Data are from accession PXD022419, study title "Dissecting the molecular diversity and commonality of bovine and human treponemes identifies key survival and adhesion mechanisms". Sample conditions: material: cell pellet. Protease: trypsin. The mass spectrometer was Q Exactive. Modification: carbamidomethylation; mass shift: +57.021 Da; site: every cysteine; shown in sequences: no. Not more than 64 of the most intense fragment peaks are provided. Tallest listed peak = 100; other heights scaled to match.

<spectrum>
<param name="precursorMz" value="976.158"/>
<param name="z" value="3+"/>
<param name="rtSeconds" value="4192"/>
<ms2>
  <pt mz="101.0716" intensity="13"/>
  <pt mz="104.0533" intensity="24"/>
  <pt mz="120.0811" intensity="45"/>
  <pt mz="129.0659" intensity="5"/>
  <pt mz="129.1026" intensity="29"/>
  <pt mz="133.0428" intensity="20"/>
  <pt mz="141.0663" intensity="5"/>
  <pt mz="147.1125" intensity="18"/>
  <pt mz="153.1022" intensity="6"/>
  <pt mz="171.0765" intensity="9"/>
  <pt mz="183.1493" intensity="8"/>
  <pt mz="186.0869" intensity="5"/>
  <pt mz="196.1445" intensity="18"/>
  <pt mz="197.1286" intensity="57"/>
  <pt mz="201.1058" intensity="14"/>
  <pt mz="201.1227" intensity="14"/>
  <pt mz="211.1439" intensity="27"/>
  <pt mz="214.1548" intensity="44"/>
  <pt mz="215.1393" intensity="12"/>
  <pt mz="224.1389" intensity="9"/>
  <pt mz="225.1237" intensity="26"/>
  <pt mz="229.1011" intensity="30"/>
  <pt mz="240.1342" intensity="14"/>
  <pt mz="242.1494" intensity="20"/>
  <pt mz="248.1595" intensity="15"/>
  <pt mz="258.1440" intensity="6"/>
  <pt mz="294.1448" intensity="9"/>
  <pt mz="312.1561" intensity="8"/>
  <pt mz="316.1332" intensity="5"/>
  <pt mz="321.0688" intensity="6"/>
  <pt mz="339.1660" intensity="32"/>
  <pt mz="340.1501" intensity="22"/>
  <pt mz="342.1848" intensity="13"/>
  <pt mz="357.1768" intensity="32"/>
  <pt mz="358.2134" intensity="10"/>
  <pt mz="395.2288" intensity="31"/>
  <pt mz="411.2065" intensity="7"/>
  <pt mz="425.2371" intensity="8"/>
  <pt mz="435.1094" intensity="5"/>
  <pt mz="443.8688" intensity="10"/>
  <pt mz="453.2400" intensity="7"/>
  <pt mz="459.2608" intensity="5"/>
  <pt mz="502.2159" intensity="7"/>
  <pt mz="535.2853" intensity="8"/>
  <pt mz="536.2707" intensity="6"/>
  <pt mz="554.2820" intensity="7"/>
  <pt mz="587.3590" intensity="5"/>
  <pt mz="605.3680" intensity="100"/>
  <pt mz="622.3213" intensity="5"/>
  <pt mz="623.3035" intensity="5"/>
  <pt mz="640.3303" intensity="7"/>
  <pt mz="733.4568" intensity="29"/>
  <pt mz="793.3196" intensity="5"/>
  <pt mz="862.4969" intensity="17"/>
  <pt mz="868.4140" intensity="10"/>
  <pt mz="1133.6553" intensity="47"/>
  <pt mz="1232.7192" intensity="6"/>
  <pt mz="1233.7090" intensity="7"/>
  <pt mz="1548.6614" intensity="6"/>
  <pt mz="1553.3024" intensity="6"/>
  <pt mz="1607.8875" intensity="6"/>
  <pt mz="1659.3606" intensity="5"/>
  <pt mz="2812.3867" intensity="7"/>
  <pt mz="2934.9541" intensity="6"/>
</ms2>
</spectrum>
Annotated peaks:
147.1125 y1
248.1595 y2
395.2288 y3
605.3680 y5
733.4568 y6
862.4969 y7
1133.6553 y10
1232.7192 y11
1607.8875 y15
242.1494 b2
357.1768 b3
129.1026 y1-H2O
587.3590 y5-H2O
224.1389 b2-H2O
225.1237 b2-NH3
339.1660 b3-H2O
340.1501 b3-NH3
453.2400 b4-NH3
554.2820 b5-NH3
640.3303 b6-H2O
868.4140 b8-H2O
101.0716 a1
214.1548 a2
183.1493 internal PL-CO
197.1286 internal LT-H2O
201.1058 internal PM-CO
211.1439 internal PL
215.1393 internal LT
229.1011 internal PM
240.1342 internal EK-H2O
258.1440 internal EK
316.1332 internal SPM
321.0688 internal CC
342.1848 internal PMI
358.2134 internal PLF
435.1094 internal CCN
459.2608 internal PLFT
502.2159 internal PMIC
104.0533 imm(M)
120.0811 imm(F)
133.0428 imm(C(cam))
Peptide call: QLDLTSPMICCNGGFVGTIEKPLFTK
Assignment confidence: 0.90
Not ruled out: none
Modifications: only the fixed ones | Chemical formula: C129H208N32O39S3 | Theoretical neutral mass: 2925.4439 Da | Share of listed intensity explained: 83% | Source protein: Cof-like hydrolase (FUT82_11570, A0A0B7GVP6) | Residues: 59-84 | Measured neutral mass: 2925.452 Da | Order not shown by the fragments: Q1-L2, L4-C11, N12-F15, G17-I19, P22-L23